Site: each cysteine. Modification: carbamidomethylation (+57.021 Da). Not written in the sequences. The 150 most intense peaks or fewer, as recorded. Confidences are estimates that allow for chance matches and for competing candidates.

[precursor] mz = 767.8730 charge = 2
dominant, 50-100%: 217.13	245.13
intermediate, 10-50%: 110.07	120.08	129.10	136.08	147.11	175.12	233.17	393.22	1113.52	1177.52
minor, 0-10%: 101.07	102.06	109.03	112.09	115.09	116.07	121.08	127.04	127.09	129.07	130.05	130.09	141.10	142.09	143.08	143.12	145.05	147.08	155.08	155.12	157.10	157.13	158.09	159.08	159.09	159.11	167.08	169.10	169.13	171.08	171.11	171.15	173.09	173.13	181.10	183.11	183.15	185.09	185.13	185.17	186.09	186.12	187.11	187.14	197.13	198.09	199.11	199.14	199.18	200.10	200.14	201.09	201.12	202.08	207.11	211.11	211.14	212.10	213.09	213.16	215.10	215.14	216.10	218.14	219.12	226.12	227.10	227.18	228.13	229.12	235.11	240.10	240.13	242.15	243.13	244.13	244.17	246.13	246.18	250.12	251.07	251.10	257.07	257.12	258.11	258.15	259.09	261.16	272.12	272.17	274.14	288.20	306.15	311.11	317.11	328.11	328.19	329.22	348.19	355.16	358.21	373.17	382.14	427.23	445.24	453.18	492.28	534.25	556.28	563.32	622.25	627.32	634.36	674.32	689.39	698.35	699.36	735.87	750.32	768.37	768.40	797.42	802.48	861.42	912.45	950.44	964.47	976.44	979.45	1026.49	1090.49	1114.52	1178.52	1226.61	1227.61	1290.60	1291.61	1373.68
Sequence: PFISNDYAAYM[Oxidation]VK [0.99]
Formula: C71H103N15O21S | Calculated monoisotopic mass: 1533.7174 Da | Explained intensity: 63% | Bond coverage: 11 of 12 | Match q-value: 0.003 | Protein: Glyceraldehyde-3-phosphate dehydrogenase 1 (TDH1, P00360) | Protein positions: 34-46 | Taxon: Saccharomyces cerevisiae | Neutral mass: 1533.731 Da | Specificity: one end was not made by the enzyme | Stretches of unproven order: P1-F2
Assigned peaks: 245.13 b(2); 217.13 a(2); 120.08 imm F; 136.08 imm Y; 129.10 y(1)-H2O; 1113.52 y(10)-CH4SO; 147.11 y(1); 1177.52 y(10); 393.22 y(3); 233.17 int(FI-CO); 358.21 b(3); 201.12 int(IS); 1226.61 y(11)-CH4SO; 556.28 y(4); 627.32 y(5); 130.09 y(1)-NH3; 698.35 y(6); 492.28 y(4)-CH4SO; 115.09 int(AA-CO); 246.13 b(2) isotope; 861.42 y(7); 563.32 y(5)-CH4SO; 173.13 int(IS-CO); 797.42 y(7)-CH4SO; 218.14 a(2) isotope; 329.22 y(3)-CH4SO; 246.18 y(2); 1290.60 y(11); 1114.52 y(10)-CH4SO isotope; 634.36 y(6)-CH4SO; 143.08 int(AA); 1026.49 y(9)-CH4SO; 912.45 y(8)-CH4SO; 1178.52 y(10) isotope; 1090.49 y(9); 976.44 y(8); 261.16 int(FI); 445.24 b(4); 183.11 int(IS-H2O); 1227.61 y(11)-CH4SO isotope; 427.23 b(4)-H2O; 317.11 int(SND); 235.11 int(YA); 674.32 b(6); 1373.68 y(12)-CH4SO; 202.08 int(SN); 306.15 int(YAA); 311.11 int(YM[Oxidation]); 979.45 b(9); 1291.61 y(11) isotope; 207.11 int(YA-CO); 121.08 imm F isotope; 735.87 prec-CH4SO++; 453.18 int(AAYM[Oxidation]); 699.36 y(6) isotope; 382.14 int(AYM[Oxidation]); 348.19 int(FIS)

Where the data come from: Experimental condition: material: painting ground layer (canvas). Digestion of the proteins employed trypsin. Instrument: Q Exactive HF, HCD.